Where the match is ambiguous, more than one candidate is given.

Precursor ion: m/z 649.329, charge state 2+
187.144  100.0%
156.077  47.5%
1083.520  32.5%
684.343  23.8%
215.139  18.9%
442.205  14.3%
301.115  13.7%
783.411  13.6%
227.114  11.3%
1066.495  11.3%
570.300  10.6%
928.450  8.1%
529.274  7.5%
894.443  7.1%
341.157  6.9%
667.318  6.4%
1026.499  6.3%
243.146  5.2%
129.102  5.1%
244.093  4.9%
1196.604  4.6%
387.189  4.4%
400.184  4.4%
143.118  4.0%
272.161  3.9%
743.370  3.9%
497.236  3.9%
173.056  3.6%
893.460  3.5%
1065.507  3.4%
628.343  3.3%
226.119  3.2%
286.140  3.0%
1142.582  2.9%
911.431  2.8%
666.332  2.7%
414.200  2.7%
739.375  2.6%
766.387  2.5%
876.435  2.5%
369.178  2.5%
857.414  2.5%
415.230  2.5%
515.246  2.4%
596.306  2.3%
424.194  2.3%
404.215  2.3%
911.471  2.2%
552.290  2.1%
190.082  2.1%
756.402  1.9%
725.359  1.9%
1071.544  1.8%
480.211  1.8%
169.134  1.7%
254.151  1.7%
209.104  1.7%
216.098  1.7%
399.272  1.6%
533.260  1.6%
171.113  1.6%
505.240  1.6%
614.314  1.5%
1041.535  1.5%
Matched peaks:
- y1+, 156.08
- y2+, 227.11
- y3+, 341.16
- y4+, 442.21
- y5+, 570.30
- y6+, 684.34
- y7+, 783.41
- y8+, 911.47
- y9+, 1026.50
- y10+, 1083.52
- y11+, 1196.60
- b2+, 215.14
- b3+, 272.16
- b4+, 387.19
- b5+, 515.25
- b6+, 614.31
- b10+, 1071.54
- b11+, 1142.58
- y2-H2O+, 209.10
- y4-H2O+, 424.19
- y5-H2O+, 552.29
- y6-H2O+, 666.33
- y6-NH3+, 667.32
- y7-NH3+, 766.39
- y8-H2O+, 893.46
- y8-NH3+, 894.44
- y9-NH3++, 505.24
- y10-H2O+, 1065.51
- y10-NH3+, 1066.50
- y10-H2O++, 533.26
- b3-H2O+, 254.15
- b4-H2O+, 369.18
- b5-H2O+, 497.24
- b6-H2O+, 596.31
- a2+, 187.14
- LG-CO internal, 143.12
- LG internal, 171.11
- GD internal, 173.06
- TN internal, 216.10
- NK internal, 243.15
- DQ internal, 244.09
- LGD internal, 286.14
- GDQ internal, 301.12
- GDQV internal, 400.18
- LGDQ internal, 414.20
- KTNA internal, 415.23
Best hit: TLGDQVNKTNAH
Confidence: 0.99
Molecular formula: C53H88N18O20
Explained intensity: 88%
Bonds covered: 11 of 11
Source protein: Histone H1.5 (hil-5, O01833)
Residues: 72-83
Protein's organism: Caenorhabditis elegans
Termini: one end was not made by the enzyme

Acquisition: The sample originates from Caenorhabditis elegans. Experimental condition: strain: syp-4::ha(ie29); gfp::cosa-1(meIs8); genotype: HA-tagged SYP-4, GFP-tagged COSA-1; material: meiotic nuclei from germline; time: young adult (48 hours after L1); medium: peptone-enriched nematode growth medium with E. coli OP50; treatment: bait: anti-HA antibody (SYP-4::HA); extract: anti-HA immunoprecipitation, in-gel digestion. Digestion: chymotrypsin.